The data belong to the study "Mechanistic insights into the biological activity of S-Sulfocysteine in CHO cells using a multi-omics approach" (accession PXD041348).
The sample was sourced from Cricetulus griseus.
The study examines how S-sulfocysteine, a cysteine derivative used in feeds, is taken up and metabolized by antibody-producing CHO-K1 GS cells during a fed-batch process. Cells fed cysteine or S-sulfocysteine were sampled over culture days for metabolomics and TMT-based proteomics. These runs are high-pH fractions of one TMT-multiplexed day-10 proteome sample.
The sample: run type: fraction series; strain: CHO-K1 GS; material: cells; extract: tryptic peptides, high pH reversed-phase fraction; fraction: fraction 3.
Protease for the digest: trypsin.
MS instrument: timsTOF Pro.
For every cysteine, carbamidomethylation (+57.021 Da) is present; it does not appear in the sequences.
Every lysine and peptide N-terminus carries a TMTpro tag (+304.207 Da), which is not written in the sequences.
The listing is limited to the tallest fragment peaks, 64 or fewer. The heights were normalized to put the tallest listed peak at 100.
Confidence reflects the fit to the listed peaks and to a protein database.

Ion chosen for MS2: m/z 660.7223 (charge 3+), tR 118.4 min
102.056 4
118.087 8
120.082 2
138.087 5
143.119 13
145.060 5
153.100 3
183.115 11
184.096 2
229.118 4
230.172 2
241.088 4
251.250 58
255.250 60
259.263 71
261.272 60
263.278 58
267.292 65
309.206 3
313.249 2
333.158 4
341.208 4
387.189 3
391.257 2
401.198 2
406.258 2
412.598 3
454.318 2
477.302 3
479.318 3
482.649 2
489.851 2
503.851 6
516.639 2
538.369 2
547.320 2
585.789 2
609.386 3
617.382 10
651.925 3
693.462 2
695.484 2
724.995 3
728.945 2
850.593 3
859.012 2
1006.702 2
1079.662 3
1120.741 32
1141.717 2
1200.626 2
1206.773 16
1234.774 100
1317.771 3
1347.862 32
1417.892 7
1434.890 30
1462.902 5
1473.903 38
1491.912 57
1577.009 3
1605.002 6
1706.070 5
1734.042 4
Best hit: KLGVNNISGIEEV
Probability correct: 99%
PTMs: only the fixed ones | Molecular formula: C75[13C]14H152N18[15N]4O27 | Calculated mass: 1979.1548 Da | Mass error: -4.9 ppm | Share of listed intensity explained: 40% | Bonds covered: 11 of 12 | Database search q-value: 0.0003 | Neutral mass: 1979.145 Da | Termini: one end was not made by the enzyme
Explained peaks:
* 118.087 = y1 +V
* 850.593 = b2 +KL
* 454.318 = b3 2+ +G
* 1006.702 = b4 +V
* 503.851 = b4 2+
* 1120.741 = b5 +N
* 1234.774 = b6 +N
* 1347.862 = b7 +I
* 1434.890 = b8 +S
* 1491.912 = b9 +G
* 1605.002 = b10 +I
* 1734.042 = b11 +E
* 229.118 = y2-H2O
* 609.386 = b6-NH3 2+
* 1417.892 = b8-NH3
* 1473.903 = b9-H2O
* 859.012 = b11-NH3 2+
* 1577.009 = a10
* 387.189 = int SGIE
* 102.056 = imm. E